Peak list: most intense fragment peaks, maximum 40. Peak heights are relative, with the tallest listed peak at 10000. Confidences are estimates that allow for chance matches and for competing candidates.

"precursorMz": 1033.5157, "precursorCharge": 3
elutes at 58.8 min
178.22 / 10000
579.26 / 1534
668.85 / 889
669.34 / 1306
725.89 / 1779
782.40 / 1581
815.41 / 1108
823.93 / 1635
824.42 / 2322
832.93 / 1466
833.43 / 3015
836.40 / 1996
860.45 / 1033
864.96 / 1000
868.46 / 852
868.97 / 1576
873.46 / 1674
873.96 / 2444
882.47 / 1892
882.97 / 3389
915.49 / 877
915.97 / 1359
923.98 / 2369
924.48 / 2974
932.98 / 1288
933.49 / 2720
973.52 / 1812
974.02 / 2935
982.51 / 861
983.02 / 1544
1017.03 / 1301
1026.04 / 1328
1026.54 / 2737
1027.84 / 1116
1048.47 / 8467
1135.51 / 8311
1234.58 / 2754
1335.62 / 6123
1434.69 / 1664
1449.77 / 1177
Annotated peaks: 1048.47 (y11), 1135.51 (y12), 1335.62 (y14), 882.97 (b15++ iso1), 924.48 (b16-NH3++), 974.02 (b17-NH3++), 1234.58 (y13), 1026.54 (b18++ iso1), 873.96 (b15-NH3++), 923.98 (b16-H2O++), 824.42 (b14-NH3++), 836.40 (y9), 882.47 (b15++), 973.52 (b17-H2O++), 873.46 (b15-H2O++), 1434.69 (y15), 823.93 (b14-H2O++), 782.40 (b13++), 983.02 (b17++ iso1), 579.26 (y6), 832.93 (b14++), 1026.04 (b18++), 669.34 (b11++ iso1), 1017.03 (b18-H2O++), 932.98 (b16++), 1449.77 (b12), 1027.84 (precursor-NH3+++), 668.85 (b11++), 982.51 (b17++)
Top candidate: LK(+114.04)TNHIGHTGYLNTVTVSPDGSLC(+57.02)ASGGK
Conf.: 0.90
Modified residues: a diglycine remnant of ubiquitin on K2 and carbamidomethylation on C24 | Formula: C131H212N40O45S | Monoisotopic mass: 3097.5251 Da | Intensity explained: 74% | Bonds covered: 10 of 28 | Source protein: Small ribosomal subunit protein RACK1 (RACK1, P63244) | Position in protein: 184-212 | Neutral mass: 3097.525 Da | Residues the ladder does not order: L1-Y11, P19-D20, G21-L23, C24-K29

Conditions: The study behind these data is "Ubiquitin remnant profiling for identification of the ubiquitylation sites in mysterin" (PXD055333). Species sampled: Homo sapiens. Protein digestion was performed with trypsin. The fragmentation method was HCD, and the measurements were made on Orbitrap Fusion Lumos.